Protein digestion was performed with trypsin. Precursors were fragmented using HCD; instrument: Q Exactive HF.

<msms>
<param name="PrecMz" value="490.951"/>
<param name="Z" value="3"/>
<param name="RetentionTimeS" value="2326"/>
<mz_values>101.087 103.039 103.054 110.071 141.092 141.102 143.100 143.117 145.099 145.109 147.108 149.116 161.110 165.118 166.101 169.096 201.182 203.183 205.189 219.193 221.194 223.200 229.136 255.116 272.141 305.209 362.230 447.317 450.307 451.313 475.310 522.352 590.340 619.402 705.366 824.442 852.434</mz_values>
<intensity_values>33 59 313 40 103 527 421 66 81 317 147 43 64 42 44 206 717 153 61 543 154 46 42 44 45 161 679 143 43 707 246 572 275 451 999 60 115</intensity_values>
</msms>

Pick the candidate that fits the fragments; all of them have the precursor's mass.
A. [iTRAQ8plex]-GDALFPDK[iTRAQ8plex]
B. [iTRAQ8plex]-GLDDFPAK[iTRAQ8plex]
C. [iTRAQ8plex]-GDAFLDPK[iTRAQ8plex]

[iTRAQ8plex]-GLDDFPAK[iTRAQ8plex], labeled B. Matched b and y ions: 2 for A, 8 for B and 2 for C.

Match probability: 99%
What each peak is: 705.366 (b4), 451.313 (y1), 362.230 (b1), 522.352 (y2), 141.102 (int PA-CO), 619.402 (y3), 590.340 (b3), 475.310 (b2), 169.096 (int PA), 305.209 (tag ion), 447.317 (a2), 852.434 (b5), 824.442 (a5)